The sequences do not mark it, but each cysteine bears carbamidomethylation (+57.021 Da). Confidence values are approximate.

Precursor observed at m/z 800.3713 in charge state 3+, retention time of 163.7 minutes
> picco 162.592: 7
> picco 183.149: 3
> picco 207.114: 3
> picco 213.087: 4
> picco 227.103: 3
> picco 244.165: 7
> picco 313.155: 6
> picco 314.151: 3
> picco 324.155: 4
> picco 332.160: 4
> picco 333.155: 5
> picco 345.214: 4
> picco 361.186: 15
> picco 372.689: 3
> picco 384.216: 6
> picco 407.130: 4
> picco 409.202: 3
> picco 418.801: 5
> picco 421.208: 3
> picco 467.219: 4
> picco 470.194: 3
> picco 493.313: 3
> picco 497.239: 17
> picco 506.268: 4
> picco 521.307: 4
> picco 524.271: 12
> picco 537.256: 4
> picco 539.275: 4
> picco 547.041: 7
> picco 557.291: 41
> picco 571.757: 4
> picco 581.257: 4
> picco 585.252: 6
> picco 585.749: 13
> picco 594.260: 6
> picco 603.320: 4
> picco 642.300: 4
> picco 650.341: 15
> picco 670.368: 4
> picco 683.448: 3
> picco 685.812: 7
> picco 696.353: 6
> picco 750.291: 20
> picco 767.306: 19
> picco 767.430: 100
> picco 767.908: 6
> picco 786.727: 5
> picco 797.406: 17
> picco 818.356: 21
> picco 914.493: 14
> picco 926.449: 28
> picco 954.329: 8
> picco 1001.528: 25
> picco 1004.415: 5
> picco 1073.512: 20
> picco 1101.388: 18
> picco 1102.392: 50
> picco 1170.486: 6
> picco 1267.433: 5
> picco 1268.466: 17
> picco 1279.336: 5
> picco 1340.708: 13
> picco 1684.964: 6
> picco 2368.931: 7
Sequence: QPT[Phospho]PPPS[Phospho]PPPELSFPLPDTPK (99%)
Modified residues: phosphorylation on T3 and phosphorylation on S7
Formula: C105H161N23O37P2
Calculated mass: 2398.0899 Da
Precursor error: +0.9 ppm
Share of listed intensity explained: 42%
Cleavages seen: 10 of 20
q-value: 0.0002
Observed mass: 2398.092 Da
Marked peaks:
244.165 → y(2)
314.151 → internal SFP-H2O
324.155 → internal PPE
332.160 → internal SFP
345.214 → y(3)
384.216 → y(7)++
407.130 → b(3)
421.208 → internal PPPE
524.271 → internal PPELS
539.275 → y(5)-H2O
557.291 → y(5)
670.368 → y(6)
767.306 → b(7)-H3PO4
767.430 → y(7)
767.908 → y(14)++
914.493 → y(8)
1001.528 → y(9)
1268.466 → b(11)-NH3
1340.708 → y(12)

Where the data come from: The sample under study is from Carassius carassius. Conditions of this sample: material: brain; extract: phosphopeptides (TiO2 enrichment). The enzyme used for digestion was trypsin. Data were collected on Q Exactive.